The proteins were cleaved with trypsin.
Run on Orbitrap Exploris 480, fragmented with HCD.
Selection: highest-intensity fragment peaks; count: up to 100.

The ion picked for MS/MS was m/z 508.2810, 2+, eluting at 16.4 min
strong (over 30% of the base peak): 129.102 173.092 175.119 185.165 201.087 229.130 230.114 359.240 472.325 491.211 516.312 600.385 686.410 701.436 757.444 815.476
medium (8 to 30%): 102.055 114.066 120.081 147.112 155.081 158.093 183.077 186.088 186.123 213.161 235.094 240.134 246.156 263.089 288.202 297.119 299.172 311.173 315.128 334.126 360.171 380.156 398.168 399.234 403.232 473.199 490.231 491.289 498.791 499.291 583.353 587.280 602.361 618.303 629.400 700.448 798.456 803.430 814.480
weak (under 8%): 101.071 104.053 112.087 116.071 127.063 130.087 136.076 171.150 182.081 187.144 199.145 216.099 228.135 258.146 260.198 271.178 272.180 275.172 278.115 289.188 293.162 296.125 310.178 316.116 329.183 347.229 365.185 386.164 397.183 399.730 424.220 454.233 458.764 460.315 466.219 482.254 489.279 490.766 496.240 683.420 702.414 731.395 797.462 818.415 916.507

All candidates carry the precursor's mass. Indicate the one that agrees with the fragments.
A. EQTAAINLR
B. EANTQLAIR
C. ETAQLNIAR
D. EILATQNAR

EANTQLAIR, candidate B.

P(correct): 99%
Fragment assignments:
- y1 +R, 175.12
- y2 +I, 288.20
- y3 +A, 359.24
- y4 +L, 472.33
- y5 +Q, 600.39
- y6 +T, 701.44
- y7 +N, 815.48
- b2 +EA, 201.09
- b3 +N, 315.13
- y1-17, 158.09
- y2-17, 271.18
- y5-17, 583.35
- y6-18, 683.42
- y7-18, 797.46
- y7-17, 798.46
- y7-18^2, 399.23
- y7-17^2, 399.73
- b2-18, 183.08
- b3-18, 297.12
- b4-18, 398.17
- a1, 102.06
- a2, 173.09
- Imm-Q, 101.07
- Imm-R-17, 112.09
Further peaks fit a co-eluting peptide: EKAPELSIK, charge 2, m/z 507.80; its peaks: y1 147.11, b2 258.15, y2 260.20, b3 329.18, y3 347.23, y4 460.32, y6 686.41, y7 757.44